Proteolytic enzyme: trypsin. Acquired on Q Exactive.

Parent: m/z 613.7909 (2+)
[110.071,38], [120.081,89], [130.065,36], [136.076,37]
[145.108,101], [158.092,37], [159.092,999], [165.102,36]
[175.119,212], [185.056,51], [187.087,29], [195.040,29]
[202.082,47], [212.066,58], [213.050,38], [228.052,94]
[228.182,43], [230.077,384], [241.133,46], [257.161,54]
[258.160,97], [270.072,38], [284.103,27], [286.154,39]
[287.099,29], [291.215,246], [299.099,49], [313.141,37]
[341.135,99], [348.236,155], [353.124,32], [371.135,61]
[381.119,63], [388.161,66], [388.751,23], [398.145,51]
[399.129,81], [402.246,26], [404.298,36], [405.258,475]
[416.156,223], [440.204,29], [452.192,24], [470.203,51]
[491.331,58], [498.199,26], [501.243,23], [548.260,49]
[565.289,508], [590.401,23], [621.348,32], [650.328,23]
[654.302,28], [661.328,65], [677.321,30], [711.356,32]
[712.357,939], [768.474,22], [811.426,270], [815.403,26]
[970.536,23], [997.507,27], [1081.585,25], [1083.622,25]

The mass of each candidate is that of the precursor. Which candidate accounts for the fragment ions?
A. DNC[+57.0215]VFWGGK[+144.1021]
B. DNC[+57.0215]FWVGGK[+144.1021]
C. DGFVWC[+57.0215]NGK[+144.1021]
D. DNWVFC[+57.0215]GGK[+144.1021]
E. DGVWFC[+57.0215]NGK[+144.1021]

DNWVFC[+57.0215]GGK[+144.1021], listed as D.

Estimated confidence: 0.99
Assigned peaks:
* 120.081 = imm. F
* 145.108 = cleaved tag
* 159.092 = imm. W
* 202.082 = a2
* 212.066 = b2-H2O
* 213.050 = b2-NH3
* 230.077 = b2
* 258.160 = WV-CO internal
* 286.154 = WV internal
* 291.215 = y1
* 348.236 = y2
* 388.161 = a3
* 398.145 = b3-H2O
* 399.129 = b3-NH3
* 405.258 = y3
* 416.156 = b3
* 498.199 = b4-NH3
* 548.260 = y4-NH3
* 565.289 = y4
* 712.357 = y5
* 811.426 = y6
* 997.507 = y7